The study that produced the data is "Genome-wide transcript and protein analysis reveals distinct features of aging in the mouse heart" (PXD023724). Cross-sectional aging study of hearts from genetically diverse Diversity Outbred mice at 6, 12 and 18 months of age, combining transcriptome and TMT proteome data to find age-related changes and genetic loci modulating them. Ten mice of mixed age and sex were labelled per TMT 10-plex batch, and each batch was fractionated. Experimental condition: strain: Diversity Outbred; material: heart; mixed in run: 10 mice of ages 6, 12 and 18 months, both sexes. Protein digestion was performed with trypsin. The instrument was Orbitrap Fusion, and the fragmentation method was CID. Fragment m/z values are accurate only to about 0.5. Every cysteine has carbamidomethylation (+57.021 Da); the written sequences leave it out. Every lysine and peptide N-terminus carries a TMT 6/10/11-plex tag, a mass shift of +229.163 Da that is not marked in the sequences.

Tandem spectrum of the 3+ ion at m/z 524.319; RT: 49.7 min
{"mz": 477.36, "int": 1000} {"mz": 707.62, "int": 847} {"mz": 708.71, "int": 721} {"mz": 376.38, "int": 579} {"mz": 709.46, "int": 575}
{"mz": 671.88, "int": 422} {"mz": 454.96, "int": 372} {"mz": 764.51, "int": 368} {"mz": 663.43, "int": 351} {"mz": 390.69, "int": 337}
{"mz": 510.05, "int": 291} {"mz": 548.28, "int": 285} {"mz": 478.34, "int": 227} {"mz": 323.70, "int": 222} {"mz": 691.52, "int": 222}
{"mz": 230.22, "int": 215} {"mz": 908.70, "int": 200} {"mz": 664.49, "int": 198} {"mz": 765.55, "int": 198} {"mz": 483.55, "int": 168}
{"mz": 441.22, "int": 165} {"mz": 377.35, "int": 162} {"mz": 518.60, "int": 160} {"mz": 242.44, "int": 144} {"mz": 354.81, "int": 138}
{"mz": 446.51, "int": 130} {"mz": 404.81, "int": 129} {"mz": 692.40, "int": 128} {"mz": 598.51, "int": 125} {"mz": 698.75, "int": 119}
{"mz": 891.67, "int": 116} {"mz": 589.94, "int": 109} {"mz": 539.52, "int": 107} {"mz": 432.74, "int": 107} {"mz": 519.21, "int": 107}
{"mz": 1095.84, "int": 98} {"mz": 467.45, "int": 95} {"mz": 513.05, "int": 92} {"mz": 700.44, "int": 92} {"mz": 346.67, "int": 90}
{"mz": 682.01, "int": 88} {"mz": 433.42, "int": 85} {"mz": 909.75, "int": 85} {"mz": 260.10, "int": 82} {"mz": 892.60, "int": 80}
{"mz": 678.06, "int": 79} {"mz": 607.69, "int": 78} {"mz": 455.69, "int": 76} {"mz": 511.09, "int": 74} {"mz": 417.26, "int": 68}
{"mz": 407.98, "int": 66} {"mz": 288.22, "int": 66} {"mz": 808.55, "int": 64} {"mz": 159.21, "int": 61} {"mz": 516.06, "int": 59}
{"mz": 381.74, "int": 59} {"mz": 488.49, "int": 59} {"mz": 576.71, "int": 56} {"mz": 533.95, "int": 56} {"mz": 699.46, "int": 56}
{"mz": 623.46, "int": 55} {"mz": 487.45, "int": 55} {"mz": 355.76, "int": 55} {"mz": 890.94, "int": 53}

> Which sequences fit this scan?
PRPQVTWTK (confidence 0.99)

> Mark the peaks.
y2 at 477.36, y1 at 376.38, b6++ at 454.96, y4 at 764.51, y3 at 663.43, b7++ at 548.28, y2 isotope at 478.34, b6 at 908.70, y3 isotope at 664.49, y4 isotope at 765.55, b2 at 483.55, y1 isotope at 377.35, parent-H2O+++ at 518.60, b2++ at 242.44, b4++ at 354.81, b8++ at 598.51, y5++ at 432.74, b6 isotope at 909.75, immonium W at 159.21, y6-H2O++ at 487.45

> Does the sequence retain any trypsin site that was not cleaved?
No site was missed.

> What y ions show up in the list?
y1, y2, y3, y4 and y5.

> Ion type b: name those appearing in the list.
b2, b4, b6, b7 and b8.